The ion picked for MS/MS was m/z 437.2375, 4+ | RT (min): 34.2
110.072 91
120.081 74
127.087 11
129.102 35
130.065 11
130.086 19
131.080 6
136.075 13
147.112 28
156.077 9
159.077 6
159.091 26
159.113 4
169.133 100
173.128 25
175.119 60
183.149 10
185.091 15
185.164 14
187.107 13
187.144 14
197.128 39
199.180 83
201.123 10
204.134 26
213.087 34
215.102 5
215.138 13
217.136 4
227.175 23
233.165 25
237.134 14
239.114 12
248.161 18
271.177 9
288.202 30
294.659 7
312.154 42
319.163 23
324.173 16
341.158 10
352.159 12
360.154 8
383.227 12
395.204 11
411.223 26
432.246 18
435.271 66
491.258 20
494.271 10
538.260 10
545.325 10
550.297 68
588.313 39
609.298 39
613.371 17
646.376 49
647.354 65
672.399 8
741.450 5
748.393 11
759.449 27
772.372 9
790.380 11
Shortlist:
1. PVDVVTHHTLPDFIR: 99%
Chemical formula: C80H124N22O22; Theoretical neutral mass: 1744.9261 Da; Cleavages seen: 9 of 14; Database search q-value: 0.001; Source protein: Aconitase/3-isopropylmalate dehydratase large subunit alpha/beta/alpha domain-containing protein (PCOR1329_LOCUS37197, A0ABN9TAE3); Position in protein: 81-95; Neutral mass: 1744.921 Da; Order not fixed by the main ion series: P1-V2, V5-H7, H8-L10
Annotated peaks:
* 110.072 = Imm-H
* 120.081 = Imm-F
* 169.133 = a2
* 173.128 = int. VT-28
* 175.119 = y1
* 185.091 = int. PD-28
* 187.107 = int. VD-28
* 187.144 = int. TL-28
* 197.128 = b2
* 201.123 = int. VT
* 213.087 = int. PD
* 215.102 = int. VD
* 215.138 = int. TL
* 239.114 = int. TH
* 271.177 = y2-17
* 288.202 = y2
* 312.154 = b3
* 360.154 = int. PDF
* 383.227 = a4
* 411.223 = b4
* 435.271 = y3
* 491.258 = y8-17^2
* 550.297 = y4
* 647.354 = y5
* 748.393 = b7

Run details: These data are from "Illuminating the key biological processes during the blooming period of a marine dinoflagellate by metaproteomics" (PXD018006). Material from Prorocentrum donghaiense was analysed. Recorded for this sample: material: cells (field phytoplankton); setting: coastal sea, dinoflagellate bloom area; extract: tryptic peptides, high-pH reversed-phase fraction. The digest was prepared with trypsin. MS instrument: Q Exactive HF | fragmentation: HCD.